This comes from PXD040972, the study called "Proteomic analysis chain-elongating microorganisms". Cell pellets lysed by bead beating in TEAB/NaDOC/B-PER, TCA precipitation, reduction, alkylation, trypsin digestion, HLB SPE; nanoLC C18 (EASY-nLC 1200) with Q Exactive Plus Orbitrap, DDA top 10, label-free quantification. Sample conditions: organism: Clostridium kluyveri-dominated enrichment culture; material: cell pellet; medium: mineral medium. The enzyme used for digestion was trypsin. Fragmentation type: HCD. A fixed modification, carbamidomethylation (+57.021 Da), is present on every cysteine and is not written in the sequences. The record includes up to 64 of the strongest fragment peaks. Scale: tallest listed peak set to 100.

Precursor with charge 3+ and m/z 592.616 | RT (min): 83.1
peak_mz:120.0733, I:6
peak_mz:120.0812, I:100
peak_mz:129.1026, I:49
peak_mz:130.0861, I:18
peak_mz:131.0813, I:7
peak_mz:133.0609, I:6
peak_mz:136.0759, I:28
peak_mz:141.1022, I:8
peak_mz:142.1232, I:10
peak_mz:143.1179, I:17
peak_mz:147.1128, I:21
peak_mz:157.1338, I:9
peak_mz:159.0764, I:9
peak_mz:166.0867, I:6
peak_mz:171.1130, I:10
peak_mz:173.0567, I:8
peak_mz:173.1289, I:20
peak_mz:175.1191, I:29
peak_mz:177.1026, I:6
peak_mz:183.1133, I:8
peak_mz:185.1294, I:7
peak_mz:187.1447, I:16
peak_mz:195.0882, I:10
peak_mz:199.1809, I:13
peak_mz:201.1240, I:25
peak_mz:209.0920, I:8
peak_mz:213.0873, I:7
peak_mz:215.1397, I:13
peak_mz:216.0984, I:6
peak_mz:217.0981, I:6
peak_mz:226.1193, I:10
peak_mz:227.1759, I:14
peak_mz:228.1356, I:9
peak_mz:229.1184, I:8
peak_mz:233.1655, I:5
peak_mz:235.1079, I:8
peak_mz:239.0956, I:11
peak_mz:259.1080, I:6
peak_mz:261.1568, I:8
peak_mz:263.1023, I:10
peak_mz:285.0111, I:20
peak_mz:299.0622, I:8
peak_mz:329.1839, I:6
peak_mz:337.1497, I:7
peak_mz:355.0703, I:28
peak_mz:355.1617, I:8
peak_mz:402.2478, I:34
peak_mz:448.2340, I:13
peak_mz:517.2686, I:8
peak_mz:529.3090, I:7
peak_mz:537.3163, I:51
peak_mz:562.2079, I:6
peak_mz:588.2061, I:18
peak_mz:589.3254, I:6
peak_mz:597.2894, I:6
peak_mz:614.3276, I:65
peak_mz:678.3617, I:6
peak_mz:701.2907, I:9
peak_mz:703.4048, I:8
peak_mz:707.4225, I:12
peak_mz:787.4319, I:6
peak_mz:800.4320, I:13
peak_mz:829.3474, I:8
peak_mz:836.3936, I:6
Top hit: GHYDDLQFSVPDVQR (confident)
Calculated monoisotopic mass: 1774.8275 Da
Intensity explained: 34%
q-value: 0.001
Precursor neutral mass: 1774.826 Da
Order not shown by the fragments: G1-H2, Y3-D5, S9-V10, V13-Q14
Peak identities: 175.1191 y1 | 402.2478 y3 | 517.2686 y4 | 614.3276 y5 | 800.4320 y7 | 195.0882 b2 | 588.2061 b5 | 701.2907 b6 | 829.3474 b7 | 120.0812 immonium F | 136.0759 immonium Y